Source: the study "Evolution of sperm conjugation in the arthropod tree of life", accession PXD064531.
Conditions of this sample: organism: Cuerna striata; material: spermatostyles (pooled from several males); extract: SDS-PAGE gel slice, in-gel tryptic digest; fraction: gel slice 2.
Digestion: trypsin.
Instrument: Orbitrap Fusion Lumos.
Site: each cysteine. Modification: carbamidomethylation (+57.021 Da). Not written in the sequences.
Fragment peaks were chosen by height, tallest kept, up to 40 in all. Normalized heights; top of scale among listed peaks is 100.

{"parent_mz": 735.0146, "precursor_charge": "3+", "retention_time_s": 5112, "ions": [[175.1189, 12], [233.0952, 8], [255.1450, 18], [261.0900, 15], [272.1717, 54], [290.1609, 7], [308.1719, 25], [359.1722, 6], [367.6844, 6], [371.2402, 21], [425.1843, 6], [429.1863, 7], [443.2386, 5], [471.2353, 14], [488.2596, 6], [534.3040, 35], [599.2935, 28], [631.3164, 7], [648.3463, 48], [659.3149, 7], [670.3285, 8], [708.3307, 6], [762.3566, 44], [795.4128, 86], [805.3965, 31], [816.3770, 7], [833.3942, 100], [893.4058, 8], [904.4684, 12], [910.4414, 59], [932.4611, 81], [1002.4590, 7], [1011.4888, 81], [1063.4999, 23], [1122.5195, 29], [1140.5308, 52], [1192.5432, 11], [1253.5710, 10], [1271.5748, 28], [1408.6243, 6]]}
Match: GIHYQYAVMETDFNYVPR
Certainty: very high
PTMs: none; Elemental formula: C101H143N25O29S; Monoisotopic mass: 2202.0204 Da; Explained intensity: 94%; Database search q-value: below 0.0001
Fragment ions: 175.1189 -> y1, 233.0952 -> internal ME-CO, 255.1450 -> y2-NH3, 261.0900 -> internal ME, 272.1717 -> y2, 290.1609 -> b3-H2O, 308.1719 -> b3, 371.2402 -> y3, 425.1843 -> internal FNY, 429.1863 -> internal HYQ, 443.2386 -> a4, 471.2353 -> b4, 534.3040 -> y4, 599.2935 -> b5, 631.3164 -> y5-NH3, 648.3463 -> y5, 762.3566 -> b6, 795.4128 -> y6, 805.3965 -> a7, 833.3942 -> b7, 904.4684 -> a8, 910.4414 -> y7, 932.4611 -> b8, 1011.4888 -> y8, 1063.4999 -> b9, 1122.5195 -> y9-H2O, 1140.5308 -> y9, 1192.5432 -> b10, 1253.5710 -> y10-H2O, 1271.5748 -> y10, 1408.6243 -> b12